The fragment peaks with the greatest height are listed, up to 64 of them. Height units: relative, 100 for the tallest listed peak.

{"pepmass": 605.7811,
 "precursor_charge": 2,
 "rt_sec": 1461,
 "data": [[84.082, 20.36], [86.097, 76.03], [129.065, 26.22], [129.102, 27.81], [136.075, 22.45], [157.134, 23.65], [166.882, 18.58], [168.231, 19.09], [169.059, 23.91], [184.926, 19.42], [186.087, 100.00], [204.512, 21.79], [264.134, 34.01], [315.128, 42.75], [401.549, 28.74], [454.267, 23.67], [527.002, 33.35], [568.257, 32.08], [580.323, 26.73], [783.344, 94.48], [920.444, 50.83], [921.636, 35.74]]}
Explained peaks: {"568.257": "y4", "783.344": "y6", "186.087": "b2", "315.128": "b3", "129.102": "y1-H2O", "169.059": "b2-NH3", "84.082": "immonium K-NH3", "86.097": "immonium L/I"}
Suggested sequence: GQEISQNFC(cam)K (highly likely)
Elemental formula: C50H79N15O18S
Backbone bonds with an ion: 4 of 9
Source protein: DIRP domain-containing protein (GSPATT00029016001, A0BHG4)
Precursor neutral mass: 1209.548 Da

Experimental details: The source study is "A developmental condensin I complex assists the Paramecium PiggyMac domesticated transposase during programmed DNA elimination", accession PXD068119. Derived from Paramecium tetraurelia. Proximity-labelled proteins separated in gel; plugs destained, reduced (DTT), alkylated (IAA), trypsin digested, ZipTip desalted; nano-LC C18 98-min gradient on Q Exactive Plus, positive mode, Top20 HCD DDA. Cleaved with trypsin.